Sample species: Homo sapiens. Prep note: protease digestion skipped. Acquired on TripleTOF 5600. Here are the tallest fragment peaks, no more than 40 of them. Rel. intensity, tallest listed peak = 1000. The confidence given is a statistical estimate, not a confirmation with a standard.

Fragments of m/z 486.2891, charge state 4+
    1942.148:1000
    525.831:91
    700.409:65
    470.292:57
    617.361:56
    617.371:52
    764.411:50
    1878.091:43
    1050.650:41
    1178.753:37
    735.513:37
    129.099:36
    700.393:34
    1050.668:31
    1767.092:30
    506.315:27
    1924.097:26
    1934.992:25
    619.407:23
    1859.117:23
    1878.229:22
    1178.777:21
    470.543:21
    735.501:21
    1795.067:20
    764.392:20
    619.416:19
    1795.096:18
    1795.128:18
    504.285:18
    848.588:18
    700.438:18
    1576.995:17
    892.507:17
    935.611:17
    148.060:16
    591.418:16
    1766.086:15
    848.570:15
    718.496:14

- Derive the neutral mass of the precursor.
  1941.127 Da; that is (m/z − 1.00728) times 4.

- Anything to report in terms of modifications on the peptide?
  Yes: oxidation on M11.

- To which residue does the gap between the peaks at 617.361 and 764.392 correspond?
  The distance between the peaks is 147.031, which fits the residue mass of methionine (M) with oxidation, 147.035.

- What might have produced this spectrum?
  {"RRPIIVISDKM(ox)LRSLE": 0.99}

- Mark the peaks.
  y1 at 148.06, y4 at 504.29, y5 at 617.36, y6 at 764.39, y7 at 892.51, b6 at 735.50, b7 at 848.59, b8 at 935.61, b9 at 1050.65, b9^2 at 525.83, b10 at 1178.75, b15 at 1795.07, y6-64 at 700.41, b4-17 at 506.32, b5-17 at 619.41, b6-17 at 718.50, b13-18 at 1577.00, a15 at 1767.09, parent-64^4 at 470.29, parent at 1942.15, parent-64^4 isotope at 470.54

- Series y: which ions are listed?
  y1, y4, y5, y6 and y7.